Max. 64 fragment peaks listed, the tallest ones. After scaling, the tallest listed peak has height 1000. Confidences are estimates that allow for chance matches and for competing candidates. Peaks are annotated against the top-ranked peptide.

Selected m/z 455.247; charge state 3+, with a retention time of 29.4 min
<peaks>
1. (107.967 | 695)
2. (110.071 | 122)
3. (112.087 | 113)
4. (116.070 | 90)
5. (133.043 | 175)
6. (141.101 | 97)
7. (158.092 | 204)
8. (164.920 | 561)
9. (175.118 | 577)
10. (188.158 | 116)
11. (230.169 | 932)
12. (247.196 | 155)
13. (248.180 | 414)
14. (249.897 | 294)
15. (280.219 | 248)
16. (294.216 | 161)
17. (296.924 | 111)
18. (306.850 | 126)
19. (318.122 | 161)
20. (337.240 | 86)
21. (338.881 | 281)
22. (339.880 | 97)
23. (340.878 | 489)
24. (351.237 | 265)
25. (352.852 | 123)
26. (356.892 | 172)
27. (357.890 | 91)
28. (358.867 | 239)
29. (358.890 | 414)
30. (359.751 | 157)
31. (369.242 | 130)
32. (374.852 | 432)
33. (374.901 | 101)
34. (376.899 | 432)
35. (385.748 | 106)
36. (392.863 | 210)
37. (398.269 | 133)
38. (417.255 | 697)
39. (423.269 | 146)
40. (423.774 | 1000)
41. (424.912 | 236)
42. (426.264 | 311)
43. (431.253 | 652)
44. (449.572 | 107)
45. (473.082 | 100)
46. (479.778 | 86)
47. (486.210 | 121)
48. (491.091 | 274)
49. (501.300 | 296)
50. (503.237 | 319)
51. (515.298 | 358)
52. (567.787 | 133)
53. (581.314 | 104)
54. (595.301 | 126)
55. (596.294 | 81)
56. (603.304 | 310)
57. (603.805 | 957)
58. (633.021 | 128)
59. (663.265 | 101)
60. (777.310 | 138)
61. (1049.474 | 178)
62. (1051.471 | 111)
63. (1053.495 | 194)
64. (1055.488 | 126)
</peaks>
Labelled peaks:
mz,ion
175.12,y1
503.24,y4
663.27,y5
777.31,y6
294.22,b1²⁺
351.24,b2²⁺
431.25,b3²⁺
479.78,b4²⁺
515.30,b5²⁺
158.09,y1-NH3
318.12,y2-NH3
486.21,y4-NH3
449.57,p-NH3³⁺
112.09,Imm-R-NH3
133.04,Imm-C(cam)
230.17,whole tag
Potential peptides: {"(tmt)-K(tmt)NC(cam)PAC(cam)R": "99%"}
Modifications: a TMT 6/10/11-plex tag on the N-terminus, a TMT 6/10/11-plex tag on K1, carbamidomethylation on C3 and carbamidomethylation on C6 | Molecular formula: C50[13C]8H100N16[15N]2O15S2 | Calculated mass: 1362.7266 Da | Intensity explained: 27% | Bond coverage: 6 of 6 | Observed mass: 1362.719 Da | Order not shown by the fragments: none

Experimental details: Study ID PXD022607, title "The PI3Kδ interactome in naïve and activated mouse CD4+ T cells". Material from Mus musculus was analysed. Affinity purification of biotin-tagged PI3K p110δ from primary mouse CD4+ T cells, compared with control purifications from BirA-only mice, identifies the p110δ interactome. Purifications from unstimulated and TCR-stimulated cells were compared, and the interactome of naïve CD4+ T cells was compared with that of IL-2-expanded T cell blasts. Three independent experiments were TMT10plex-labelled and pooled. Proteolysis: trypsin. These are HCD spectra acquired on Q Exactive Plus.